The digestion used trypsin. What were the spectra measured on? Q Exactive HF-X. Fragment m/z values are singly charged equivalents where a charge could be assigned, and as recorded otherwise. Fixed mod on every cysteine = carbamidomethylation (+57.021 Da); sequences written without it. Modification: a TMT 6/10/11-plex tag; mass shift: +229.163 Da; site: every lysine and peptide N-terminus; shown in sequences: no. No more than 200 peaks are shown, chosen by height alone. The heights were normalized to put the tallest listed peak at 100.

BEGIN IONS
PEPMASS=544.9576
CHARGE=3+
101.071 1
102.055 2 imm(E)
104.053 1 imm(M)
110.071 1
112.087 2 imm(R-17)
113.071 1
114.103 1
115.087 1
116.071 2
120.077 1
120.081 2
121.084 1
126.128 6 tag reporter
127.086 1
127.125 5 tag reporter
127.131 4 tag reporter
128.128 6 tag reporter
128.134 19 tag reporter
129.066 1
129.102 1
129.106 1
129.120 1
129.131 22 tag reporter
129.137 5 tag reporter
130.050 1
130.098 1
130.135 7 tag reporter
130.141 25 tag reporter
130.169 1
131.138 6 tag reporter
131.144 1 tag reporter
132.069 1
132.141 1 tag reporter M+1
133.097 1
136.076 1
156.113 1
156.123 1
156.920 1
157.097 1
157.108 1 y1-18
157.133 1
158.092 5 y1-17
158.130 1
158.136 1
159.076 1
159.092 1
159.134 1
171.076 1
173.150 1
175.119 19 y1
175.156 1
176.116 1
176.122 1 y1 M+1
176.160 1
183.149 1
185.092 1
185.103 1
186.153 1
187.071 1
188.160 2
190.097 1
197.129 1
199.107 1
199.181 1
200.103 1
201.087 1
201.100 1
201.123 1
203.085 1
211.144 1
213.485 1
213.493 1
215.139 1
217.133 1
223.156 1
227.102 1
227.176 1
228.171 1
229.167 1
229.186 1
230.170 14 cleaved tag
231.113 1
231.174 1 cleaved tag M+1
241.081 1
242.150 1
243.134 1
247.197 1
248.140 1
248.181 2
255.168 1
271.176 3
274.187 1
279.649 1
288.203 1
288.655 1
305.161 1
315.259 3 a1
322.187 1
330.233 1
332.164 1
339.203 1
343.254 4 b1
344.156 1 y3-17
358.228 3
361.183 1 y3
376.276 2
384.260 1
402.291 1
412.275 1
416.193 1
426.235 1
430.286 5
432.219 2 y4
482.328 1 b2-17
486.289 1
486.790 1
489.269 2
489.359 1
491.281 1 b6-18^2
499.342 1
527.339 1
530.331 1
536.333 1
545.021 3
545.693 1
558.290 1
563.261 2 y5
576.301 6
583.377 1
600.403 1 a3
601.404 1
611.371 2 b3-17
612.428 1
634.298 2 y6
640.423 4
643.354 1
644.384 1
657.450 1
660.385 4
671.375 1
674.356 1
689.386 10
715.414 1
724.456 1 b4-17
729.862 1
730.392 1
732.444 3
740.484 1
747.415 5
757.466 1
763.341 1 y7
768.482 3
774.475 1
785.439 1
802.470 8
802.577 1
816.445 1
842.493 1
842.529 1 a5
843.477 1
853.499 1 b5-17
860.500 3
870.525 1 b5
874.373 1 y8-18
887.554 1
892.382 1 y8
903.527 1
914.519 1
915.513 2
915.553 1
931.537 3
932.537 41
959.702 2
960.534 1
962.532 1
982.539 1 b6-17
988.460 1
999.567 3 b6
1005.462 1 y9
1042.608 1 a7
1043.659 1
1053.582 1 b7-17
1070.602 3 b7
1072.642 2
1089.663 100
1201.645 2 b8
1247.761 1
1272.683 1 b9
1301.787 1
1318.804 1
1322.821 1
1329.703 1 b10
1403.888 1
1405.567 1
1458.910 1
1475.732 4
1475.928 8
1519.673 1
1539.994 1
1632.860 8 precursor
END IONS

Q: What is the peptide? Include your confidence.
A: {"IRELEEAMAGER": "high, 99%"}

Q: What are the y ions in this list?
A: y1, y3, y4, y5, y6, y7, y8 and y9.